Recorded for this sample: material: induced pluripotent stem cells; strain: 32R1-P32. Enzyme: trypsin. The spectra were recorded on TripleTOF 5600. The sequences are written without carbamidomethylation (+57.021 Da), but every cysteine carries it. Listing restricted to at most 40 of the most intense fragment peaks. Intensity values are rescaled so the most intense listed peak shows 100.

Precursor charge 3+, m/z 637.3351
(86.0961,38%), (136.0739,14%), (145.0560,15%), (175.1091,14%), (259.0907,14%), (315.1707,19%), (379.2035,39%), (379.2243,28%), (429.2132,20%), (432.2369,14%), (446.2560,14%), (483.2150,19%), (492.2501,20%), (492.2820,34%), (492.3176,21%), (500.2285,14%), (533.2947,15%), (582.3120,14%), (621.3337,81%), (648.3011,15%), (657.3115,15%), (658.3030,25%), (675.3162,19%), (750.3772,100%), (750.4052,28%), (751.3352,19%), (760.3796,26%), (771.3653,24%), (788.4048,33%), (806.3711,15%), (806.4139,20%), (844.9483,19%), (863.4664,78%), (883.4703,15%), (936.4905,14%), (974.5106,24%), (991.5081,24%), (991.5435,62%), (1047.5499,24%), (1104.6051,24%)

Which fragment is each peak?
750.3772 is y6+, 621.3337 is y5+, 863.4664 is y7+, 379.2035 is y3+, 86.0961 is imm. L/I, 788.4048 is b8-H2O+, 974.5106 is y8-NH3+, 991.5081 is y8+, 1047.5499 is b10+, 1104.6051 is y9+, 492.2501 is b5+, 806.4139 is b8+, 675.3162 is b7-H2O+, 883.4703 is y15++, 259.0907 is EE internal, 432.2369 is y7++

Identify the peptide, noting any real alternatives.
SGSFINSLLQLEELGFR (0.99)